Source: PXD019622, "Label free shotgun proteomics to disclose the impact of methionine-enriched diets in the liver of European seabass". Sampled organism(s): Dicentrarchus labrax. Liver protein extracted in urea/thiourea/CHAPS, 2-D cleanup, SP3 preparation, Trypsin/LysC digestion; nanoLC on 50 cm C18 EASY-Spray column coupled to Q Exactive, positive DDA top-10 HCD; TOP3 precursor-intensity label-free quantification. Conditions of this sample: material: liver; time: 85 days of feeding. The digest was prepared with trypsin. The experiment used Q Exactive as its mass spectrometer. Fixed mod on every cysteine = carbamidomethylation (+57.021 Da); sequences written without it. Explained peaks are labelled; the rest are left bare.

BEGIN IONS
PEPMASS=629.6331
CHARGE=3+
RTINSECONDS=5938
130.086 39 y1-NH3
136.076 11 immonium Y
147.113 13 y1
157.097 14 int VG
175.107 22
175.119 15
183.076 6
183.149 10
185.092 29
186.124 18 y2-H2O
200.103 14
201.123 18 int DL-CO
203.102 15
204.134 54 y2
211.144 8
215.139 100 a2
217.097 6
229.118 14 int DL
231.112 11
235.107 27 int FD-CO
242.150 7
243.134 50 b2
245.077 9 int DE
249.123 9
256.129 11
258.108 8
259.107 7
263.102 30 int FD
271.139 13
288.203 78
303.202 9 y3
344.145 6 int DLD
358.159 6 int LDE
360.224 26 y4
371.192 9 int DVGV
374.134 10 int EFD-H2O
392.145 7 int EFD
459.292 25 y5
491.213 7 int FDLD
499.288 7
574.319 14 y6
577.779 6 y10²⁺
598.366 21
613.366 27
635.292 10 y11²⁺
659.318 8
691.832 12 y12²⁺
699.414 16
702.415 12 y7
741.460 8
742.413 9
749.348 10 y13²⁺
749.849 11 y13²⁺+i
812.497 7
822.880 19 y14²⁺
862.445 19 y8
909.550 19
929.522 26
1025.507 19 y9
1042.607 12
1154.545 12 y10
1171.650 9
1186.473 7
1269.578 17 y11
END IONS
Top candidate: IEFDLDEYCKDVGVGK (confidence 99%)
PTMs: only the fixed ones | Monoisotopic mass: 1885.8768 Da | Intensity explained: 60% | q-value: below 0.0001
Probable co-eluting peptide: TTAQALQELGMKPLDLR (3+, m/z 629.01): y1 175.119, b2 203.102, y2 288.203, y5 613.366, y6 741.460, y8 929.522, y9 1042.607, y10 1171.650